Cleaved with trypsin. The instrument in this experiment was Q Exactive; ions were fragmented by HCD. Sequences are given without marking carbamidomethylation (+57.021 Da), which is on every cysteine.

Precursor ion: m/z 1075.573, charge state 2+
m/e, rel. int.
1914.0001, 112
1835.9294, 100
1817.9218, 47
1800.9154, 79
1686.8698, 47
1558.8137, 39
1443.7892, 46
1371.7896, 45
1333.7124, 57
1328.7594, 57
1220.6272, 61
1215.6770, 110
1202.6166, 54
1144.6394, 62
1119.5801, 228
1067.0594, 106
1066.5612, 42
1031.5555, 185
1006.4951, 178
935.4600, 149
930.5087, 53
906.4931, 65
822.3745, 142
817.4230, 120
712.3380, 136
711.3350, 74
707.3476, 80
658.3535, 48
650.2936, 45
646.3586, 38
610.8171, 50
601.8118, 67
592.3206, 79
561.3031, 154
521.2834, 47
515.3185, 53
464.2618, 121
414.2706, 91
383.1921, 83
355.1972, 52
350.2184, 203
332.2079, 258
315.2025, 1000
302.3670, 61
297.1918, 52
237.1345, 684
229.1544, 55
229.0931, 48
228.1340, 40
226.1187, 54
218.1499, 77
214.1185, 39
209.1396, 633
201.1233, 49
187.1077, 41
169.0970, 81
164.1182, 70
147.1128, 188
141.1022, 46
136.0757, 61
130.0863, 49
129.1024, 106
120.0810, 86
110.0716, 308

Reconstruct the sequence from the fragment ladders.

The precursor appears at m/z 1075.573 with charge 2+; its neutral mass is 2149.131 Da.

y series, read from the C-terminus, beginning at water plus a proton (19.018):
y1 147.1128: +128.0950 = K
y2 218.1499: +71.0371 = A
y3 315.2025: +97.0526 = P
y4 414.2706: +99.0681 = V
y5 515.3185: +101.0479 = T
y6 646.3586: +131.0401 = M
y8 817.4230: +171.0644 = maybe G + N; order not shown
y9 930.5087: +113.0857 = L/I
y10 1031.5555: +101.0468 = T
y11 1144.6394: +113.0839 = L/I
y12 1215.6770: +71.0376 = A
y13 1328.7594: +113.0824 = L/I
y14 1443.7892: +115.0298 = D
y15 1558.8137: +115.0245 = D
y(n) 1686.8698: +128.0561 = maybe Q, or A + G; order not shown
y(n) 1800.9154: +114.0456 = N
y(n) 1914.0001: +113.0847 = L/I
Beyond the last y ion, up to the whole peptide (MH+): 236.14 = maybe H + V; order not shown

From the N-terminus, the b series, with one proton (1.007) as its origin:
b2 237.1345: +236.1272 = maybe H + V; order not shown
b3 350.2184: +113.0839 = L/I
b4 464.2618: +114.0434 = N
b5 521.2834: +57.0216 = G
b6 592.3206: +71.0372 = A
b7 707.3476: +115.0270 = D
b8 822.3745: +115.0269 = D
b9 935.4600: +113.0855 = L/I
b10 1006.4951: +71.0351 = A
b11 1119.5801: +113.0850 = L/I
b12 1220.6272: +101.0471 = T
b13 1333.7124: +113.0852 = L/I
b(n) 1835.9294: +502.2170 = unidentified residues
What is left from the last b ion to MH+ less water: 296.20 = unidentified residues

Putting the steps together: <gap 236.1272>LNGADDLALTL<gap 171.0644>MTVPAK. This is not a full sequence. Each L may be isoleucine.

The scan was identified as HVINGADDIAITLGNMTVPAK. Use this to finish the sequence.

The gap of 236.1272 is HV, calculated 236.127.
The gap of 171.0644 is GN, calculated 171.064.
The peptide's calculated mass is 2149.120 Da.

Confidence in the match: high
Fragment annotation: imm(H) at 110.0716, y1-H2O at 129.1024, y1-NH3 at 130.0863, int. PA-CO at 141.1022, y1 at 147.1128, int. PA at 169.0970, y2-NH3 at 201.1233, a2 at 209.1396, y2 at 218.1499, int. IN at 228.1340, b2 at 237.1345, y3-H2O at 297.1918, y3 at 315.2025, b3-H2O at 332.2079, b3 at 350.2184, y4 at 414.2706, b4 at 464.2618, y5 at 515.3185, b5 at 521.2834, b6 at 592.3206, b12-H2O++ at 601.8118, b12++ at 610.8171, y6 at 646.3586, b13-H2O++ at 658.3535, b7 at 707.3476, y8 at 817.4230, b8 at 822.3745, y9 at 930.5087, b9 at 935.4600, b10 at 1006.4951, y10 at 1031.5555, prec-H2O++ at 1066.5612, prec-NH3++ at 1067.0594, b11 at 1119.5801, y11 at 1144.6394, b12-H2O at 1202.6166, y12 at 1215.6770, b12 at 1220.6272, y13 at 1328.7594, b13 at 1333.7124, y14 at 1443.7892, y15 at 1558.8137, y17 at 1686.8698, y18 at 1800.9154, b18-H2O at 1817.9218, b18 at 1835.9294, y19 at 1914.0001